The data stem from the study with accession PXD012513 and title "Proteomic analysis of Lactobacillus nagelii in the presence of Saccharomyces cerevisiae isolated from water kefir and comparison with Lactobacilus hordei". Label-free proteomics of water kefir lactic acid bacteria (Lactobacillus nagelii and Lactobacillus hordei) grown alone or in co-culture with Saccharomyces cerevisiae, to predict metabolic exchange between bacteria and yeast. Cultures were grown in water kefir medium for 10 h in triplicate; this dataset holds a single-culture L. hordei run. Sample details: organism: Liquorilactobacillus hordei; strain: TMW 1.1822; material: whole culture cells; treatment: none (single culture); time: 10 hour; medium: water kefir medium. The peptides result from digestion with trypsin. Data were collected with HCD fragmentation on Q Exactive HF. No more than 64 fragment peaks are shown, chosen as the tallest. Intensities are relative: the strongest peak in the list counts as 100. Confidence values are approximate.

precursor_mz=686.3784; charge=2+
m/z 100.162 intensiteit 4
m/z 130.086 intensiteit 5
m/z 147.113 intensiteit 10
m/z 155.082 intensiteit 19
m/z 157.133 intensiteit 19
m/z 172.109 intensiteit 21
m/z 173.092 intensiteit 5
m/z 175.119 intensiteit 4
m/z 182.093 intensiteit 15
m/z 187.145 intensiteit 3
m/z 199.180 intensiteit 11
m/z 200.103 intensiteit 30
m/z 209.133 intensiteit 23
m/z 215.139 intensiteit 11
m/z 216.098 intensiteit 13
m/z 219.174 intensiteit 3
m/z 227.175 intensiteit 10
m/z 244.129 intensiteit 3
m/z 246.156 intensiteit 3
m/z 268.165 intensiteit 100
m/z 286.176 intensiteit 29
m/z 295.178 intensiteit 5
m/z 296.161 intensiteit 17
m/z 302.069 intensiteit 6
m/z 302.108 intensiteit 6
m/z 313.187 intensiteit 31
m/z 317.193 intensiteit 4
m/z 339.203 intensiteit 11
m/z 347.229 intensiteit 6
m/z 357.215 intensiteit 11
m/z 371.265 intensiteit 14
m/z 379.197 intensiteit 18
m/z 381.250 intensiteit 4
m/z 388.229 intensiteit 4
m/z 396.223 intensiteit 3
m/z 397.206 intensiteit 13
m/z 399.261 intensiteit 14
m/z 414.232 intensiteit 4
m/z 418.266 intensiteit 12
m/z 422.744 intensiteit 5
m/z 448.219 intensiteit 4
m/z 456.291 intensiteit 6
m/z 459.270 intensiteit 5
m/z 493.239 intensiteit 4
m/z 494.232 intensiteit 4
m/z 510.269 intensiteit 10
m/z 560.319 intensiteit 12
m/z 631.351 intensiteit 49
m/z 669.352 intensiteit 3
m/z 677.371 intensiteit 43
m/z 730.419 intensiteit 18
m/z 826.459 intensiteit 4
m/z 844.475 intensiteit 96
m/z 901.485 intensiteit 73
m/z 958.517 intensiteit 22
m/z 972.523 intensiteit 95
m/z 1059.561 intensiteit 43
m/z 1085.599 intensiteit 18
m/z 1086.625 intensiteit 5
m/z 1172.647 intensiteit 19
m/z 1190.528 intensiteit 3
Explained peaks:
147.113  y1 +K
347.229  y3 +SI
418.266  y4 +A
844.475  y8
422.744  y8++
958.517  y9 +N
1059.561  y10 +T
1172.647  y11 +I
200.103  b2 +QA
313.187  b3 +I
414.232  b4 +T
130.086  y1-NH3
826.459  y8-H2O
182.093  b2-H2O
295.178  b3-H2O
296.161  b3-NH3
396.223  b4-H2O
397.206  b4-NH3
510.269  b5-H2O
172.109  a2
677.371  p-H2O++
Best match: QAITNPDTIASIK
Chance of being right: 99%
Competing matches: none
Modifications: none
Molecular formula: C59H102N16O21
Precursor error: +1.2 ppm
Explained intensity: 39%
Cleavages seen: 7 of 12
Protein match: Chaperone protein DnaK (dnaK, A0A3Q8CM07)
Species: Liquorilactobacillus hordei
Precursor neutral mass: 1370.742 Da
Apparently also in the isolation window: ATLIAGNVATAAAAR/2 at m/z 685.89, with b2 173.092, y1 175.119, y2 246.156, b3 286.176, y3 317.193, y4 388.229, b4 399.261, y5 459.270, y6 560.319, y7 631.351, y8 730.419, y10 901.485, y11 972.523, y12 1085.599